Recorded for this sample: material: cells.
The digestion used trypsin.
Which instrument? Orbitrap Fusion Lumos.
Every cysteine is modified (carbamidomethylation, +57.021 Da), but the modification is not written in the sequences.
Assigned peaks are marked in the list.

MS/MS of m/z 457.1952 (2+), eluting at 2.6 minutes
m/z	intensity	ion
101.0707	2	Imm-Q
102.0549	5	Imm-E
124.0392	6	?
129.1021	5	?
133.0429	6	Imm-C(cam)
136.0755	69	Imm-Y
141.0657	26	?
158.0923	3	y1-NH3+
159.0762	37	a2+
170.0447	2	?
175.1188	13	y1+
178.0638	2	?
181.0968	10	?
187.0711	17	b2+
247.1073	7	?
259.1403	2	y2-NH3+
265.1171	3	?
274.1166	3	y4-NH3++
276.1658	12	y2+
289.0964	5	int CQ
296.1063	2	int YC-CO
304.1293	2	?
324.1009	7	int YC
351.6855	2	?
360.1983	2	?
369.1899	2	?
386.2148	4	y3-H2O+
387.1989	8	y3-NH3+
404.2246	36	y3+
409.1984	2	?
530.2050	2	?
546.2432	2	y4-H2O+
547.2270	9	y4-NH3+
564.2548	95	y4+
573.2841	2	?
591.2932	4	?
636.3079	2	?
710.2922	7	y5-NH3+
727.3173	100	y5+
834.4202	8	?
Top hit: GEYCQTR (confidence 99%)
Chemical formula: C36H56N12O14S | Explained intensity: 84% | Bonds covered: 5 of 6 | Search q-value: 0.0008 | Measured neutral mass: 912.376 Da | Residues the ladder does not order: G1-E2